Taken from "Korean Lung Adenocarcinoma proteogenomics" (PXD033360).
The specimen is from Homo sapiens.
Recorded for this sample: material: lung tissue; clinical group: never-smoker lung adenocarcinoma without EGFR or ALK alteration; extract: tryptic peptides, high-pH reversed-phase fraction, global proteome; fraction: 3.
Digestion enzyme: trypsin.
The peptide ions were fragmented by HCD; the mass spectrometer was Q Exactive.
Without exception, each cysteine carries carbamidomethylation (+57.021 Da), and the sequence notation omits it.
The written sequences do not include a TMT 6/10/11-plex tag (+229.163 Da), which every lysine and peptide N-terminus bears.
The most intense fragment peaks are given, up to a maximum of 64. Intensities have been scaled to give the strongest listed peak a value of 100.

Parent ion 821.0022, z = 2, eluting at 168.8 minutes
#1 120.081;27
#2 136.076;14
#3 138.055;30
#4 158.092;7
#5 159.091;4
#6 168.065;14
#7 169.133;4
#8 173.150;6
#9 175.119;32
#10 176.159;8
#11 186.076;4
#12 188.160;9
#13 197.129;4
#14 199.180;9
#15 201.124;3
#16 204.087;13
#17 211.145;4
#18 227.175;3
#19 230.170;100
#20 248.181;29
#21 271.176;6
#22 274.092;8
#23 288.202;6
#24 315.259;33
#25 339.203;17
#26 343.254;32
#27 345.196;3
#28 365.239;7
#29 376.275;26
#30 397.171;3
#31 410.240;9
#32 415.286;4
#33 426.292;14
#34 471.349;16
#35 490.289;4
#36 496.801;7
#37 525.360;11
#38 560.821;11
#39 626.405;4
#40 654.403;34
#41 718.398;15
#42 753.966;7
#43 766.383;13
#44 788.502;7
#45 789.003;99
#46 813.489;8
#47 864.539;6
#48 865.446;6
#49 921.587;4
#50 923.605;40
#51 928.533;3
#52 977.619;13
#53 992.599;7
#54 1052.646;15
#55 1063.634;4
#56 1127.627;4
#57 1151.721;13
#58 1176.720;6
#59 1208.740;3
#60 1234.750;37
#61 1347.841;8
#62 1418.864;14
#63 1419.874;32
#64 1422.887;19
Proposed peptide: LM[+15.9949]VEPLQAILIR
Match confidence: 99%
Modified residues: oxidation on M2
Formula: C72[13C]4H134N17[15N]O19S
Monoisotopic mass: 1639.9898 Da
Precursor error: +0.0 ppm
Explained intensity: 57%
Bonds covered: 8 of 11
Explained peaks:
| m/z | ion |
|---|---|
| 230.170 | tag ion |
| 789.003 | parent-CH4SO++ |
| 923.605 | y8 |
| 1234.750 | y11-CH4SO |
| 654.403 | b4-CH4SO |
| 315.259 | a1 |
| 343.254 | b1 |
| 175.119 | y1 |
| 339.203 | int. PLQ |
| 718.398 | b4 |
| 1052.646 | y9 |
| 426.292 | b2-CH4SO |
| 1151.721 | y10 |
| 525.360 | b3-CH4SO |
| 410.240 | int. PLQA |
| 158.092 | y1-NH3 |
| 992.599 | b7-CH4SO |
| 271.176 | y2-NH3 |
| 864.539 | b6-CH4SO |
| 288.202 | y2 |
| 1176.720 | b9-CH4SO |
| 1063.634 | b8-CH4SO |
| 490.289 | b2 |
| 1127.627 | b8 |
| 928.533 | b6 |